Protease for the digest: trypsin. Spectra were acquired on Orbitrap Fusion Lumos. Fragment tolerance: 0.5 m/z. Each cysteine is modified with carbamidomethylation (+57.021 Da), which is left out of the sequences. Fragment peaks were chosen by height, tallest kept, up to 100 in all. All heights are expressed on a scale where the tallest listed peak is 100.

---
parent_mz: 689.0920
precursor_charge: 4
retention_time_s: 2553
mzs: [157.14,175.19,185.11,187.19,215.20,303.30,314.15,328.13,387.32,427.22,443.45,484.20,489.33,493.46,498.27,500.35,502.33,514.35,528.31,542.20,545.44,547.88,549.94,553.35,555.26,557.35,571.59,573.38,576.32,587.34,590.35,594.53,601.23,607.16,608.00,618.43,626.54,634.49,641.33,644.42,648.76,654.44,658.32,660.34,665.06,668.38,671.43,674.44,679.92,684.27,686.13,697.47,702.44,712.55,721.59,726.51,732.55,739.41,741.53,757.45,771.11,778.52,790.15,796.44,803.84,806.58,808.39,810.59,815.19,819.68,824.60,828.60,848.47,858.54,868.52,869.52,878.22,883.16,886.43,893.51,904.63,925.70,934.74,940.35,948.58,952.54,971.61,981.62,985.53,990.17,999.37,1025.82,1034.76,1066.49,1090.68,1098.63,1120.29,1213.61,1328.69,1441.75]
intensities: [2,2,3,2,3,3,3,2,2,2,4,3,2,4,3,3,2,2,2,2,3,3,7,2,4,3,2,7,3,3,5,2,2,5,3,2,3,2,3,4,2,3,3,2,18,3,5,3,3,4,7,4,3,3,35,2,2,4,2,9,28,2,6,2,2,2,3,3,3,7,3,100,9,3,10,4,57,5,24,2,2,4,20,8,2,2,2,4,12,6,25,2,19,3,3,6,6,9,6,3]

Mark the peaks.
175.19 -> y1, 303.30 -> y2, 489.33 -> y4, 590.35 -> y5, 848.47 -> y7, 985.53 -> y8, 1328.69 -> y11, 665.06 -> y11(2+), 1441.75 -> y12, 721.59 -> y12(2+), 878.22 -> y15(2+), 934.74 -> y16(2+), 999.37 -> y17(2+), 1034.76 -> y18(2+), 185.11 -> b2, 387.32 -> b4, 757.45 -> b8, 886.43 -> b9, 702.44 -> y6-NH3, 498.27 -> b5-H2O, 555.26 -> b6-H2O, 668.38 -> b7-H2O, 739.41 -> b8-H2O, 868.52 -> b9-H2O, 771.11 -> y13(2+) or b15(2+), 828.60 -> y14(2+) or b16(2+), 1213.61 -> y10 or b12, 869.52 -> b9-H2O isotope

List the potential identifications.
LADSEGLAELVDVLDDLHEETGEKR 99%

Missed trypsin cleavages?
1 missed: after K24.